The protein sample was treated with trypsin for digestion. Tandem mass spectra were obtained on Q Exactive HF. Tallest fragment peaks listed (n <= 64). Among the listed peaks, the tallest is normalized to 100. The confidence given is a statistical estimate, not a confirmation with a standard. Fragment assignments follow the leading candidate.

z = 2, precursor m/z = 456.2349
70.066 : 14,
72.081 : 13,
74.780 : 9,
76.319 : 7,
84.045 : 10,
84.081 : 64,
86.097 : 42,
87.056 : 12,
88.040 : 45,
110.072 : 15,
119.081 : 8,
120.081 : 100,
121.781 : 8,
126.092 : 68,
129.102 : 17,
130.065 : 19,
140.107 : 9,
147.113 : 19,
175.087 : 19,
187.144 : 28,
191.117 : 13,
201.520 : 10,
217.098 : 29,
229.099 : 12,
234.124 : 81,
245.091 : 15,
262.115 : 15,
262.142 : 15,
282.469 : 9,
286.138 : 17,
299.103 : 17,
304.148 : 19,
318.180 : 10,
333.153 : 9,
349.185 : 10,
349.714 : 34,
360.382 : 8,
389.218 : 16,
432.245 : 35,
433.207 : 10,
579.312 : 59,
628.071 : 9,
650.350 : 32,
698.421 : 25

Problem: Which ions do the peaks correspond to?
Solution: 147.113 is y1, 262.142 is y2, 432.245 is y3, 579.312 is y4, 650.350 is y5, 262.115 is b2, 333.153 is b3, 129.102 is y1-H2O, 245.091 is b2-NH3, 87.056 is a1, 234.124 is a2, 389.218 is internal AFK[Acetyl], 433.207 is internal FK[Acetyl]D, 84.081 is K-NH3 immonium, 88.040 is D immonium, 120.081 is F immonium, 126.092 is K(ac)-NH3 immonium

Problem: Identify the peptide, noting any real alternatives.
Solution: NFAFK[Acetyl]DK (99%)

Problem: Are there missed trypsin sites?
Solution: No missed sites.